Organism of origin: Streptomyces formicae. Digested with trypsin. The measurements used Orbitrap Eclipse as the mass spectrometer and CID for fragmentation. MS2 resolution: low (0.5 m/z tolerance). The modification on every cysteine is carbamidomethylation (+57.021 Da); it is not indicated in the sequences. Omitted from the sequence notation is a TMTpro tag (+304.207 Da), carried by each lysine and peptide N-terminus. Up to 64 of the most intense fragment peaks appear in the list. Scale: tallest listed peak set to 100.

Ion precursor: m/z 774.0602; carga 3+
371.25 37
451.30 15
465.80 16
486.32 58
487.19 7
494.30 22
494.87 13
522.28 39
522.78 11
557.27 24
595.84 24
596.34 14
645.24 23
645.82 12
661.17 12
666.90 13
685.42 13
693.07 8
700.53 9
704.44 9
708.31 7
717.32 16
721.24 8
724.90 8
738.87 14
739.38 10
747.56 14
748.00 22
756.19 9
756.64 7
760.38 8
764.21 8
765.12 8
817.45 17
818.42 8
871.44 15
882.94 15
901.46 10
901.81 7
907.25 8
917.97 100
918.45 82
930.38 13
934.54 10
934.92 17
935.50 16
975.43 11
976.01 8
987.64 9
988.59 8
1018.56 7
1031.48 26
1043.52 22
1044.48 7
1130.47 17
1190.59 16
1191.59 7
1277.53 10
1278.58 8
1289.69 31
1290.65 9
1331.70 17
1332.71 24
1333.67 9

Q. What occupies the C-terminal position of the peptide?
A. The residue is arginine (R).

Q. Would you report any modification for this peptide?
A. No modification to report.

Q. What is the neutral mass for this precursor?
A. The value is 2319.159 Da, the product of (m/z − 1.00728) and 3.

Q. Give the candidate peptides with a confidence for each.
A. {"GDPDAGLLFVCWQADPVR": "99%"}

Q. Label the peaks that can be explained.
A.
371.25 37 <y3>
451.30 15 <unknown>
465.80 16 <unknown>
486.32 58 <y4>
487.19 7 <y4 M+1>
494.30 22 <unknown>
494.87 13 <unknown>
522.28 39 <b8++>
522.78 11 <unknown>
557.27 24 <y5>
595.84 24 <b9++>
596.34 14 <unknown>
645.24 23 <unknown>
645.82 12 <b10++>
661.17 12 <unknown>
666.90 13 <unknown>
685.42 13 <y6>
693.07 8 <unknown>
700.53 9 <unknown>
704.44 9 <unknown>
708.31 7 <unknown>
717.32 16 <unknown>
721.24 8 <unknown>
724.90 8 <unknown>
738.87 14 <unknown>
739.38 10 <unknown>
747.56 14 <unknown>
748.00 22 <unknown>
756.19 9 <unknown>
756.64 7 <unknown>
760.38 8 <b5>
764.21 8 <unknown>
765.12 8 <unknown>
817.45 17 <b6>
818.42 8 <unknown>
871.44 15 <y7>
882.94 15 <unknown>
901.46 10 <unknown>
901.81 7 <unknown>
907.25 8 <unknown>
917.97 100 <b14++>
918.45 82 <unknown>
930.38 13 <b7>
934.54 10 <unknown>
934.92 17 <unknown>
935.50 16 <unknown>
975.43 11 <b15++>
976.01 8 <unknown>
987.64 9 <unknown>
988.59 8 <unknown>
1018.56 7 <unknown>
1031.48 26 <y8>
1043.52 22 <b8>
1044.48 7 <b8 M+1>
1130.47 17 <y9>
1190.59 16 <b9>
1191.59 7 <b9 M+1>
1277.53 10 <y10>
1278.58 8 <y10 M+1>
1289.69 31 <b10>
1290.65 9 <b10 M+1>
1331.70 17 <unknown>
1332.71 24 <unknown>
1333.67 9 <unknown>

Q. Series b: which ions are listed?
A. b5, b6, b7, b8, b9, b10, b14 and b15.

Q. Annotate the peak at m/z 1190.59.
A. The peak at m/z 1190.59 is assigned to b9, which represents the first 9 residues (GDPDAGLLF), charge 1+.